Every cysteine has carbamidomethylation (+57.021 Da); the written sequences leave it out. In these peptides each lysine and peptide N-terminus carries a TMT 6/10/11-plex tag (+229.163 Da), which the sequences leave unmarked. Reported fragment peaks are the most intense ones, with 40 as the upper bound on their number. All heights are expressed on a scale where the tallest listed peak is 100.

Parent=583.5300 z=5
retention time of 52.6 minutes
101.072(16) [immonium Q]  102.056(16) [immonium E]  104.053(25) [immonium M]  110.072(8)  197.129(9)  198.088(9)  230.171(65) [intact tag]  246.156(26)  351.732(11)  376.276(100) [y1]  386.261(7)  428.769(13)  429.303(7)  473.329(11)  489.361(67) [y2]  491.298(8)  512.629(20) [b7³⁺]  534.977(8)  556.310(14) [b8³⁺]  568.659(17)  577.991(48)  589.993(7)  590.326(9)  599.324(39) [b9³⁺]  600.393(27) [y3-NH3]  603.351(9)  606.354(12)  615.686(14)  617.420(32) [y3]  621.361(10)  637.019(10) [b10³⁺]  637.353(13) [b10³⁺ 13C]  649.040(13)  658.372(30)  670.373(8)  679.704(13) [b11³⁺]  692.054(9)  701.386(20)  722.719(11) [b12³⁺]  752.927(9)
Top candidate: AM(ox)KDEEKMELQEMQLK [very weak, 35%]; or AMKDEEKM(ox)ELQEMQLK [very weak, 30%]; or AMKDEEKMELQEM(ox)QLK [very weak, 20%]
Positional isomers that this scan does not fully resolve.
From protein: Tropomyosin beta chain (Tpm2, P58774)
Residues: 134-149
Species: Mus musculus
Observed mass: 2912.614 Da

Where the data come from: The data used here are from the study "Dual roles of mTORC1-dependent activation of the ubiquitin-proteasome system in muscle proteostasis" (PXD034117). The sample derives from Mus musculus. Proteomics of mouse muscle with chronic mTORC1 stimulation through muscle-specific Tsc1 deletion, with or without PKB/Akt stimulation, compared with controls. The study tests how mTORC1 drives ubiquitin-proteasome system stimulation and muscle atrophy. Sample conditions: material: skeletal muscle. The protease here was trypsin. Instrument: Q Exactive HF.